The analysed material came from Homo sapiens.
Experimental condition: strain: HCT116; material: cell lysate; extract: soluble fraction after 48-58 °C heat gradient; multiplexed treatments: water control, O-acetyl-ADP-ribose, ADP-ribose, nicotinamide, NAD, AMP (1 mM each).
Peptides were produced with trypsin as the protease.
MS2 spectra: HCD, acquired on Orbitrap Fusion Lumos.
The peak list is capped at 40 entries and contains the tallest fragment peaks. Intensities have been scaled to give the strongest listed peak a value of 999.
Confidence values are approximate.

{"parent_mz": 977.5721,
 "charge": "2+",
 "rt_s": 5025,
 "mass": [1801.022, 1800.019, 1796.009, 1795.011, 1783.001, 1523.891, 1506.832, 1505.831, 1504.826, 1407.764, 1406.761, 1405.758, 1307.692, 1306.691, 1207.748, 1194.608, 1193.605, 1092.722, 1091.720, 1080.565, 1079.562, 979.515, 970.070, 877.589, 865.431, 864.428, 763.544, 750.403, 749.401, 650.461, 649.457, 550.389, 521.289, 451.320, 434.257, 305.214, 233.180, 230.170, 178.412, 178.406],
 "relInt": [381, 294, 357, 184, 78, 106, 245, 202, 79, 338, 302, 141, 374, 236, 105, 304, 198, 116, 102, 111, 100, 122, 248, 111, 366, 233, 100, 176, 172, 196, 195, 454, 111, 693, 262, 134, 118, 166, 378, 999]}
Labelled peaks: 305.21 whole tag; 434.26 b1; 451.32 y1; 521.29 b2; 550.39 y2; 649.46 y3; 749.40 b4; 864.43 b5
Candidate peptides:
1) [TMTpro]-ESLDDLTNLVVK[TMTpro] 99%
PTMs: a TMTpro tag on the N-terminus and a TMTpro tag on K12 | Molecular formula: C74[13C]14H150N16[15N]4O28 | Theoretical neutral mass: 1953.1280 Da | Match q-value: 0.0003 | Protein match: Insulin-degrading enzyme (IDE, P14735) | Location: 262-273 | Organism: Homo sapiens | Measured neutral mass: 1953.130 Da